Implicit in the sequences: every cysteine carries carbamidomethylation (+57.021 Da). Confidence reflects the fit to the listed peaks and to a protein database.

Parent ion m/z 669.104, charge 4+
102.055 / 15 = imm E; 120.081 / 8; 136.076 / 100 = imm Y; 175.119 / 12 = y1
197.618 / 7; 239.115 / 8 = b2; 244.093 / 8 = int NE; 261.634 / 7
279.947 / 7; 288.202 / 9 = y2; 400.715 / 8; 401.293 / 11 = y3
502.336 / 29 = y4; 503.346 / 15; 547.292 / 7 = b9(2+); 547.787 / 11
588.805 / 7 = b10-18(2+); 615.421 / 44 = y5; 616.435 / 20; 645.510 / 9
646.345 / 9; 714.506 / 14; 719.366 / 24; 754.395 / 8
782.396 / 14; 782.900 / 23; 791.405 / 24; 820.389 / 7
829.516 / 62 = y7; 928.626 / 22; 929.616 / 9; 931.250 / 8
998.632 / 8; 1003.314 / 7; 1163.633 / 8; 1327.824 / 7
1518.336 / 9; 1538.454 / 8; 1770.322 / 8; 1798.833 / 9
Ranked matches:
* THLDRLEEVTNESGYVDVLTLLR as its M+1 isotope	90%
PTMs: none; Formula: C116H190N32O40; Share of listed intensity explained: 50%; Backbone bonds with an ion: 8 of 22; From protein: Aromatase (CYP19A1, P11511); Residues: 170-192; Neutral mass: 2672.387 Da (M+1 peak); Order taken from the database: T1-H2, L3-V9, T10-V16, D17-V18

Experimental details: Sample species: Homo sapiens. The protein sample was treated with trypsin for digestion. Ion dissociation was performed by HCD.